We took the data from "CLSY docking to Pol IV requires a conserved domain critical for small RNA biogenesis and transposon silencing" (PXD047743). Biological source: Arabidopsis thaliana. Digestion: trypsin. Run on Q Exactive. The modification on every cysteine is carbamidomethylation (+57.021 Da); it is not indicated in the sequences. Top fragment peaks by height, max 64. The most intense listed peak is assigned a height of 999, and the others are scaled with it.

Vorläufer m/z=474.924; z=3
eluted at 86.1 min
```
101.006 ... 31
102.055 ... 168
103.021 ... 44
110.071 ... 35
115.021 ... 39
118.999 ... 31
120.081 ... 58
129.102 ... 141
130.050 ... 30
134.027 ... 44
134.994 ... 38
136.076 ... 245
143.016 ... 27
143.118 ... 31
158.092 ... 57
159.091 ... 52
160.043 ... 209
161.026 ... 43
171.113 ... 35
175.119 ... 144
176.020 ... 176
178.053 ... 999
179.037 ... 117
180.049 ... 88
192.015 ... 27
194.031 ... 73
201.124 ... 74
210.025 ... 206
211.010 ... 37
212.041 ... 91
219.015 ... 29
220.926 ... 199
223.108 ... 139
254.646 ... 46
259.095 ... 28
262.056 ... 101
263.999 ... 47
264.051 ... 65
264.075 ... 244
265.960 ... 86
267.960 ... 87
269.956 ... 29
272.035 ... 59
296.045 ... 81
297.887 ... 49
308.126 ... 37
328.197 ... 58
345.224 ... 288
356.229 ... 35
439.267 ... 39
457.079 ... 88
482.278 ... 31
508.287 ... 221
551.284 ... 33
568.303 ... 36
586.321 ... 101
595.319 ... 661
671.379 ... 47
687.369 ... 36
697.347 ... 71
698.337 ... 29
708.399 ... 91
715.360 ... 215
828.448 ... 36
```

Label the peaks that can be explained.
y1 +R 175.119, y3 +GL 345.224, y4 +Y 508.287, y4^2 254.646, y5 +S 595.319, y6 +I 708.399, b3 +KNL 356.229, b5 +TE 586.321, b6 +E 715.360, b7 +I 828.448, y1-NH3 158.092, y3-NH3 328.197, b4-H2O 439.267, b5-H2O 568.303, b6-H2O 697.347, b6-NH3 698.337, a6 687.369, int SYG 308.126, Imm-E 102.055, Imm-Y 136.076

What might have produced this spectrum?
1. KNLTEEISYGLR, 0.99